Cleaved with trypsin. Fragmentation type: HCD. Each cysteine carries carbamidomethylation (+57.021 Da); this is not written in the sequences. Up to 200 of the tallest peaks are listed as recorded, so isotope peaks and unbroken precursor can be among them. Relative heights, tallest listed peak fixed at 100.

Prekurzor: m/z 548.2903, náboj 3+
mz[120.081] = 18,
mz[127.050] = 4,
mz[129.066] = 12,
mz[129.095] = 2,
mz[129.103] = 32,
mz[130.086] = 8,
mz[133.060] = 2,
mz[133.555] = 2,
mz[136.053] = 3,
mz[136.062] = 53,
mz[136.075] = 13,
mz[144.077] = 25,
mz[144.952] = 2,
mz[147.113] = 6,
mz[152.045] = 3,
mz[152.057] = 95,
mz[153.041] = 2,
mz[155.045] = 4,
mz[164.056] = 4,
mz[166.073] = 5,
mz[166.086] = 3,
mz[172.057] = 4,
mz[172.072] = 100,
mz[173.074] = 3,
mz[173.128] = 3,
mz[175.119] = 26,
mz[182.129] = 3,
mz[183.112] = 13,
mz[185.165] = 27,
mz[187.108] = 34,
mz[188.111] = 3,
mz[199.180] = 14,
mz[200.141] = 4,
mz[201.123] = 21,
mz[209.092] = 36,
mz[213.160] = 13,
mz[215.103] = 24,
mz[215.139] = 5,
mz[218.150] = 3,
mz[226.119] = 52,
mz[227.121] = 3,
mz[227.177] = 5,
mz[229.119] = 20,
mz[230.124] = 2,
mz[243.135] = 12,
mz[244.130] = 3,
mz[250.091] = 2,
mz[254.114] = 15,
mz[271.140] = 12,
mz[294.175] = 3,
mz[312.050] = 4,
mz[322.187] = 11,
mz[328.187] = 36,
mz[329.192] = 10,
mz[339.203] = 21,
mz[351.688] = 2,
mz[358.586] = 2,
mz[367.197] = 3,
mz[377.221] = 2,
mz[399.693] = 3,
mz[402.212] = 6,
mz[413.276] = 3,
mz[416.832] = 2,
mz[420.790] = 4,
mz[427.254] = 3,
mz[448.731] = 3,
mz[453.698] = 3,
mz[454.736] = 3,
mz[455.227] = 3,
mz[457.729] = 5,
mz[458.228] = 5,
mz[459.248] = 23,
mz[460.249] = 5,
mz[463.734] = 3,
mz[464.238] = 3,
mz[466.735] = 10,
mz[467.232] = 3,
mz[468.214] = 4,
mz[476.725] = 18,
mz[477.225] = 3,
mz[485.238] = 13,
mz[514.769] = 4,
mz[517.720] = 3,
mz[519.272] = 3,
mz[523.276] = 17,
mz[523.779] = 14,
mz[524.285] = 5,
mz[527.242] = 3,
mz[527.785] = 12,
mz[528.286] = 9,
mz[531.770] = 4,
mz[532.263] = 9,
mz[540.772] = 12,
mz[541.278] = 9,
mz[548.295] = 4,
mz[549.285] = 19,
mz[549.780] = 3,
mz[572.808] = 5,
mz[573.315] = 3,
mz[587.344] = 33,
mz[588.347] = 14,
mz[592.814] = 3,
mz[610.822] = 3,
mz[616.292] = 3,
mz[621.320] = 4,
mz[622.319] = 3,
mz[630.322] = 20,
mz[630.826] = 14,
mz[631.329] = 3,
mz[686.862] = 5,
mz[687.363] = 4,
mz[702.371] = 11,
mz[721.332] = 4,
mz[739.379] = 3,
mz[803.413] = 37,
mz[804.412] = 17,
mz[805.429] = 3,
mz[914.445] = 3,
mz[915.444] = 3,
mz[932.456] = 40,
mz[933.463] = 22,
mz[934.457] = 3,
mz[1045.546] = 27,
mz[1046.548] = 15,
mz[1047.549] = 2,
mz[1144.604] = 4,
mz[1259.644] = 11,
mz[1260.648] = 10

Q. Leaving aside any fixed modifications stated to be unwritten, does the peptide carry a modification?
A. Yes, it bears carbamylation on the N-terminus.

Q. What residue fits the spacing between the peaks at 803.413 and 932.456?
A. A gap of 129.043 fits glutamate (E), residue mass 129.043.

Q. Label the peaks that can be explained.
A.
- imm(F), 120.08
- a1+, 144.08
- b1+, 172.07
- b1+ iso1, 173.07
- y1+, 175.12
- b2-NH3+, 254.11
- b2+, 271.14
- y4++, 294.18
- y2+, 322.19
- VID internal, 328.19
- VID internal iso1, 329.19
- y5++, 351.69
- b3-NH3+, 367.20
- y6++, 402.21
- VIDV internal, 427.25
- y7-H2O++, 457.73
- y7-NH3++, 458.23
- y3+, 459.25
- y3+ iso1, 460.25
- y7++, 466.74
- y7++ iso1, 467.23
- y8-NH3++, 514.77
- y8++, 523.28
- y8++ iso1, 523.78
- y8++ iso2, 524.29
- y9++, 572.81
- y9++ iso1, 573.32
- y4+, 587.34
- y4+ iso1, 588.35
- b10++, 592.81
- y10-H2O++, 621.32
- y10++, 630.32
- y10++ iso1, 630.83
- y10++ iso2, 631.33
- y11++, 686.86
- y11++ iso1, 687.36
- y5+, 702.37
- y6+, 803.41
- y6+ iso1, 804.41
- y7-H2O+, 914.45
- y7-NH3+, 915.44
- y7+, 932.46
- y7+ iso1, 933.46
- y8+, 1045.55
- y8+ iso1, 1046.55
- y8+ iso2, 1047.55
- y9+, 1144.60
- y10+, 1259.64
- y10+ iso1, 1260.65

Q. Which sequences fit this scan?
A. [+43.0058]-QVIDVLETDKHFR (almost certain, 99%)

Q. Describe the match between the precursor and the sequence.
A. With a calculated m/z of 548.2898, the error comes to +1.0 ppm.